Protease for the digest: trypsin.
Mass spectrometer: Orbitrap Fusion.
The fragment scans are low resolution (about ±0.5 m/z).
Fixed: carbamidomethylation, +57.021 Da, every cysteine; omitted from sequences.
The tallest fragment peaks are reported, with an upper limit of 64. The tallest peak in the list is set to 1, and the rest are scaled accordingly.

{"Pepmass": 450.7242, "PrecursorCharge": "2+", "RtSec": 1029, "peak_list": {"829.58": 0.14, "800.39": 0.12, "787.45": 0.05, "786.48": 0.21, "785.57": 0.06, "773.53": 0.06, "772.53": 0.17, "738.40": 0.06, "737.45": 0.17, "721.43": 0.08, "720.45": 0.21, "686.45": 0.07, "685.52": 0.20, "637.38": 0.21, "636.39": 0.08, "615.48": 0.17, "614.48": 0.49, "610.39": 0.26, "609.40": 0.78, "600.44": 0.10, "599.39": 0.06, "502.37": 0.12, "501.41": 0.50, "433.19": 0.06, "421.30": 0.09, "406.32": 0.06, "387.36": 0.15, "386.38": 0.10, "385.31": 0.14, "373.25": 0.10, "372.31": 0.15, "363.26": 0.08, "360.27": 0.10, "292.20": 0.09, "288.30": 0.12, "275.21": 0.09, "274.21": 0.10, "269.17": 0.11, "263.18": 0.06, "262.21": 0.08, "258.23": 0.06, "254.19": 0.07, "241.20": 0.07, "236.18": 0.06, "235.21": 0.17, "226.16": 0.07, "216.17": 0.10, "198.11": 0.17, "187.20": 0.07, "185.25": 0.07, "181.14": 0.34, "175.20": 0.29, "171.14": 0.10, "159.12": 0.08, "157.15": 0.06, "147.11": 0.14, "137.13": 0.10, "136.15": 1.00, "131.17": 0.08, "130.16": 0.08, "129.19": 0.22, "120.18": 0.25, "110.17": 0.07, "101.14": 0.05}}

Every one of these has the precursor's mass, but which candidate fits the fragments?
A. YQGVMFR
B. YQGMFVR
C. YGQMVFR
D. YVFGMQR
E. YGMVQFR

The answer is B. Series b and y, matched ions: 4 for A, 6 for B, 3 for C, 3 for D and 3 for E.

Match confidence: 0.99
Marked peaks: imm F = 120.18 | y(1)-18 = 157.15 | y(1) = 175.20 | y(2) or b(2)-18 = 274.21 | b(2) = 292.20 | y(3) = 421.30 | a(5) = 599.39 | y(5) = 609.40 | y(5) M+1 = 610.39 | y(6)-17 = 720.45 | y(6)-17 M+1 = 721.43 | y(6) = 737.45 | y(6) M+1 = 738.40